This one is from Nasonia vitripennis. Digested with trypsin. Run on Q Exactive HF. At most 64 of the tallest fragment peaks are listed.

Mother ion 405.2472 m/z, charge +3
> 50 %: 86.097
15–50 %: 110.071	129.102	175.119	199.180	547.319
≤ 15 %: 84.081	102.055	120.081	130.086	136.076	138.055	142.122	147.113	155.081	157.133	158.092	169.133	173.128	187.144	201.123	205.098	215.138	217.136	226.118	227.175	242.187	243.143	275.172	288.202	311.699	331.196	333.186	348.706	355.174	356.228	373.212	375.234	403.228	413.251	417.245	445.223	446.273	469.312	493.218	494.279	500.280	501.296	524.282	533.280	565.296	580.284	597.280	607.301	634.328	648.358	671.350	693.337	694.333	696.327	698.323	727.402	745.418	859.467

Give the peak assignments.
  175.12 y1
  288.20 y2
  375.23 y3
  446.27 y4
  547.32 y5
  745.42 y7
  373.21 y7++
  859.47 y8
  494.28 y9++
  227.18 b2
  469.31 b4
  158.09 y1-NH3
  727.40 y7-H2O
  169.13 b3-H2O++
  275.17 b5-NH3++
  199.18 a2
  173.13 SL-CO internal
  201.12 SL internal
  242.19 IK internal
  243.14 KN internal
  356.23 IKN internal
  84.08 immonium K-NH3
  86.10 immonium L/I

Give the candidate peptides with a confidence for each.
IIKNPTTASLR (almost certain, 99%)

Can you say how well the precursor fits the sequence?
Theoretical m/z 405.2470; mass error +0.6 ppm.

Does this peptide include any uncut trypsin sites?
1; cleavage was missed after K3.

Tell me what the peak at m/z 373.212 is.
m/z 373.212 corresponds to y7++, i.e. the last 7 residues (PTTASLR), charge 2+.

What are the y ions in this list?
y1, y2, y3, y4, y5, y7, y8 and y9.